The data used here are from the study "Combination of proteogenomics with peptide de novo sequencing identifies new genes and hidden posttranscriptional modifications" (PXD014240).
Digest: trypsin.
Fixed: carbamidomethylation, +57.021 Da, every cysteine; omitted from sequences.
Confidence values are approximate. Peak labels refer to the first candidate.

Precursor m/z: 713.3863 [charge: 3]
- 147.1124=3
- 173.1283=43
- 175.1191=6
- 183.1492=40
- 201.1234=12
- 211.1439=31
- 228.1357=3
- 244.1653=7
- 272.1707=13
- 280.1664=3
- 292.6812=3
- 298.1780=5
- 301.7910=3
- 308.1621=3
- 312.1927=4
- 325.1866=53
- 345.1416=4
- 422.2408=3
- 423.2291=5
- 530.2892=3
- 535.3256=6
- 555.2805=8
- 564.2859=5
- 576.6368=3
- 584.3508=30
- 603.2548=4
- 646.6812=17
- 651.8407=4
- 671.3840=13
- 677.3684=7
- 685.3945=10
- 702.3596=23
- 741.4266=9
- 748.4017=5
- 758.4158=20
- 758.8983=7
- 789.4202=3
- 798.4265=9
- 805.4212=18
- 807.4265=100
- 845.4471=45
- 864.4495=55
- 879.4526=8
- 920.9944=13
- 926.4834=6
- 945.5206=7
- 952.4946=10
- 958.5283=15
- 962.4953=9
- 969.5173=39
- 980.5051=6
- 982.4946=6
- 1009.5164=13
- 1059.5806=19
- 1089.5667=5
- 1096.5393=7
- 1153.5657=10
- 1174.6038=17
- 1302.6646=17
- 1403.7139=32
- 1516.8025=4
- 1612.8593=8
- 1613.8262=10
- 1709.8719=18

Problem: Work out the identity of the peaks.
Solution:
* 173.13 = a(2)
* 175.12 = y(1)
* 183.15 = int(LP-CO)
* 201.12 = b(2)
* 211.14 = int(LP)
* 228.14 = int(LN)
* 272.17 = y(2)
* 280.17 = b(3)-H2O
* 292.68 = y(5)^2
* 298.18 = b(3)
* 312.19 = int(PIT)
* 325.19 = int(PLN)
* 345.14 = int(TQD)
* 422.24 = int(PLNP)
* 423.23 = y(8)^2
* 530.29 = y(10)^2
* 535.33 = int(PLNPI)
* 555.28 = int(PITQD)
* 584.35 = y(5)
* 646.68 = y(18)^3
* 651.84 = y(12)^2
* 671.38 = y(6)
* 702.36 = y(13)^2
* 758.42 = y(7)
* 758.90 = y(14)^2
* 798.43 = y(15)-H2O^2
* 807.43 = y(15)^2
* 845.45 = y(8)
* 864.45 = y(16)^2
* 920.99 = y(17)^2
* 958.53 = y(9)
* 969.52 = y(18)^2
* 1059.58 = y(10)
* 1174.60 = y(11)
* 1302.66 = y(12)
* 1403.71 = y(13)
* 1516.80 = y(14)
* 1709.87 = y(16)-H2O

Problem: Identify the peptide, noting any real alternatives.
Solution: SLPLNPITQDTLSSSPSKPR (confidence 0.99)